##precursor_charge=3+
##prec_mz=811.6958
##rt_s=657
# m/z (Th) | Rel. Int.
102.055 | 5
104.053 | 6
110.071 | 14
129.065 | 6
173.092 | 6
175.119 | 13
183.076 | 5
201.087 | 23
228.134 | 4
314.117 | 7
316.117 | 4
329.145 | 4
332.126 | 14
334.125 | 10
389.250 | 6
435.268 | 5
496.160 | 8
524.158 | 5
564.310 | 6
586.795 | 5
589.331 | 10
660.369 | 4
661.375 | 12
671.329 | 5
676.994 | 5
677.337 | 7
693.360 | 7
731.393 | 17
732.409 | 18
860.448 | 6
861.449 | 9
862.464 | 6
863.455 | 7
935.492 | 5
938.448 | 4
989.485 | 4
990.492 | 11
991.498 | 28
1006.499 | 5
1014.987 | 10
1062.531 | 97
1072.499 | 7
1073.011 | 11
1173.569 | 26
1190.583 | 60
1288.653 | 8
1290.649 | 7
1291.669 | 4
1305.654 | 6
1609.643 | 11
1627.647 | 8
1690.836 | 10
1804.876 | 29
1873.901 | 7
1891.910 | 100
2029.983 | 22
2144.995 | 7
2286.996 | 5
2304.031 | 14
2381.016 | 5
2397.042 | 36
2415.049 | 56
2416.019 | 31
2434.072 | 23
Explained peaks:
  102.055 a1
  110.071 imm H
  175.119 y1
  435.268 y3
  524.158 b4-H2O
  564.310 y4
  676.994 y17+++
  693.360 y5
  731.393 y12++
  935.492 y7
  989.485 y8-NH3
  1014.987 y17++
  1072.499 y18++
  1288.653 y11-NH3
  1305.654 y11
  1609.643 b14-H2O
  1627.647 b14
  1690.836 y14
  1804.876 y15
  1873.901 y16-H2O
  1891.910 y16
  2286.996 y19-NH3
  2304.031 y19
Proposed sequence: EC[Carbamidomethyl]DHSNNDRLEGAEIEEFLR, probability 99%
Modified residues: carbamidomethylation on C2
Molecular formula: C99H153N31O39S
Explained intensity: 33%
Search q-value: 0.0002

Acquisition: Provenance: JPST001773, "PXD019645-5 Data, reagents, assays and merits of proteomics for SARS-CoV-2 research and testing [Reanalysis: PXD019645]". Digested with trypsin. The mass spectrometer was Orbitrap Fusion Lumos.